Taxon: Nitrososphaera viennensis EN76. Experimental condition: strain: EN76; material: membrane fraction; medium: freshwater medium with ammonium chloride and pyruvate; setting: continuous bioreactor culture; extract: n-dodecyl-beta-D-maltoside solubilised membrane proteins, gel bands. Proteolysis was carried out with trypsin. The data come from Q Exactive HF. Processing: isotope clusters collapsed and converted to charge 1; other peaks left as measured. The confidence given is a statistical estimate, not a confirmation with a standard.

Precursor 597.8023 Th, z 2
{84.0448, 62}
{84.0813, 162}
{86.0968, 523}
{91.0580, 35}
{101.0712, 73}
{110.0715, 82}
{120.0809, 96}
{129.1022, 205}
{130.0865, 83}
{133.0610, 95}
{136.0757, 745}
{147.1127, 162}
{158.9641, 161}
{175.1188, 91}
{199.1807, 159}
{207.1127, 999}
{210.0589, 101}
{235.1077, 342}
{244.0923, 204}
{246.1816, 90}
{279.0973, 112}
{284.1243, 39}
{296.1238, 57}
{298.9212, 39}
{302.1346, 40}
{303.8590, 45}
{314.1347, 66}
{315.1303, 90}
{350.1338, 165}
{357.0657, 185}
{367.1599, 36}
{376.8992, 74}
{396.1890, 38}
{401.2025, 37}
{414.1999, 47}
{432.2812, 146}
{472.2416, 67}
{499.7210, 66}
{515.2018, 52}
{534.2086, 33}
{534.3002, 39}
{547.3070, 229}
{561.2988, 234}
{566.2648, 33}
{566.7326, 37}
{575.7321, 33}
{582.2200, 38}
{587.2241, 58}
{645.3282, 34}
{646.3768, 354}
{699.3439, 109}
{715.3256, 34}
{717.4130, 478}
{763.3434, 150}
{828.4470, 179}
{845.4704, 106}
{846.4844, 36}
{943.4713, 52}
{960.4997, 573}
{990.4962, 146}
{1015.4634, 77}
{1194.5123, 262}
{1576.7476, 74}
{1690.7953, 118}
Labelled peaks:
- y(1) +K, 147.1127
- y(2) +V, 246.1816
- y(4) +SV, 432.2812
- y(5) +D, 547.3070
- y(6) +V, 646.3768
- y(7) +A, 717.4130
- y(8) +Q, 845.4704
- y(9) +D, 960.4997
- b(2) +AY, 235.1077
- b(3) +D, 350.1338
- y(1)-18, 129.1022
- y(1)-17, 130.0865
- y(8)-17, 828.4470
- y(9)-17, 943.4713
- y(9)-17(2+), 472.2416
- a(2), 207.1127
- int(DQ), 244.0923
- int(YD), 279.0973
- int(VDS-18), 284.1243
- int(VDS), 302.1346
- int(DQA), 315.1303
- int(VDSV), 401.2025
- int(DQAV), 414.1999
- immonium Q-17, 84.0448
- immonium K-17, 84.0813
- immonium Q, 101.0712
- immonium Y, 136.0757
Rank 1: AYDQAVDSVVK 99%
PTMs: none
Theoretical neutral mass: 1193.5928 Da
Mass error: -2.3 ppm
Bond coverage: 8 of 10
From protein: Bmp family protein (NVIE_007390, A0A060HE73)
Observed mass: 1193.590 Da